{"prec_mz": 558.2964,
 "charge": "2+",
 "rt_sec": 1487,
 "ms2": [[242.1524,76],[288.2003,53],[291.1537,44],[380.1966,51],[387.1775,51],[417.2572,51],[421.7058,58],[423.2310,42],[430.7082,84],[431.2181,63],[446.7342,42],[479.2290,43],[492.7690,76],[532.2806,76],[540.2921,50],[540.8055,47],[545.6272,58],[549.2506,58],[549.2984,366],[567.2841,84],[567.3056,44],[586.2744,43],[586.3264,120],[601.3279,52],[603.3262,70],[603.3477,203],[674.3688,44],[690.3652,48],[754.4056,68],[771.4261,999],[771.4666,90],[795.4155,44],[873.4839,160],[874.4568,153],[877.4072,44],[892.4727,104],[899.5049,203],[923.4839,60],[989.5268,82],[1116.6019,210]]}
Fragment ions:
* 288.20 = y2
* 549.30 = precursor-H2O 2+
* 603.33 = y4
* 674.37 = y5
* 771.43 = y6
* 899.50 = y7
Best hit: ESKPAWELR (99%)
PTMs: none; Chemical formula: C50H78N14O15; Bond coverage: 5 of 8; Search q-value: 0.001; Precursor neutral mass: 1114.578 Da; Order not fixed by the main ion series: E1-S2, W6-E7, L8-R9

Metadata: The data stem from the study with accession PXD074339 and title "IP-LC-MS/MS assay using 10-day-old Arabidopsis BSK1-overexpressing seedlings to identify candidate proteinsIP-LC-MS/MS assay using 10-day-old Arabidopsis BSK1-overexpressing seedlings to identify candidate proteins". Taxon: Arabidopsis thaliana. Sample details: material: seedlings; time: 10 days; extract: anti-GFP immunoprecipitation. enzyme=trypsin. Peptides were fragmented with CID and the spectra were recorded on timsTOF Pro.